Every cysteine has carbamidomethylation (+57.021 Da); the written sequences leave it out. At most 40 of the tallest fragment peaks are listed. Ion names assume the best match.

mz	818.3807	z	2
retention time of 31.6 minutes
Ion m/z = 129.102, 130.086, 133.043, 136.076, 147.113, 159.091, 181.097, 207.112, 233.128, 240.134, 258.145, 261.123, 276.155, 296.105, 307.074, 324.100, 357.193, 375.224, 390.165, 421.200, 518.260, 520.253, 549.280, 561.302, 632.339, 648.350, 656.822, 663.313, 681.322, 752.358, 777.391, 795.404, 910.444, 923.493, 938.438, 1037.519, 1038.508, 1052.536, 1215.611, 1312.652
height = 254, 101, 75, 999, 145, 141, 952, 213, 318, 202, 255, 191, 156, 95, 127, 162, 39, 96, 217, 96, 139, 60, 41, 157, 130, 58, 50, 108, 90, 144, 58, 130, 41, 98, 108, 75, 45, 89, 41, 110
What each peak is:
- 147.11: y1 +K
- 276.16: y2 +E
- 375.22: y3 +V
- 561.30: y4 +W
- 632.34: y5 +A
- 795.40: y6 +Y
- 923.49: y7 +K
- 1052.54: y8 +E
- 1215.61: y9 +Y
- 1312.65: y10 +P
- 656.82: y10++
- 324.10: b2 +YC
- 129.10: y1-H2O
- 130.09: y1-NH3
- 258.15: y2-H2O
- 777.39: y6-H2O
- 518.26: y8-NH3++
- 296.11: a2
- 233.13: internal PY-CO
- 261.12: internal PY
- 357.19: internal AWV
- 390.17: internal PYE
- 520.25: internal YAWV
- 549.28: internal KYAW
- 681.32: internal PYEKY
- 752.36: internal PYEKYA
- 133.04: immonium C(cam)
- 136.08: immonium Y
- 159.09: immonium W
Candidates:
1. YCPYEKYAWVEK - 99%
Modifications: only the fixed ones | Elemental formula: C78H106N16O21S | Explained intensity: 69% | Precursor neutral mass: 1634.747 Da | Stretches of unproven order: Y1-C2

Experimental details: Conditions of this sample: run type: standard. Method used for fragmentation: HCD. The peptides are synthetic standards.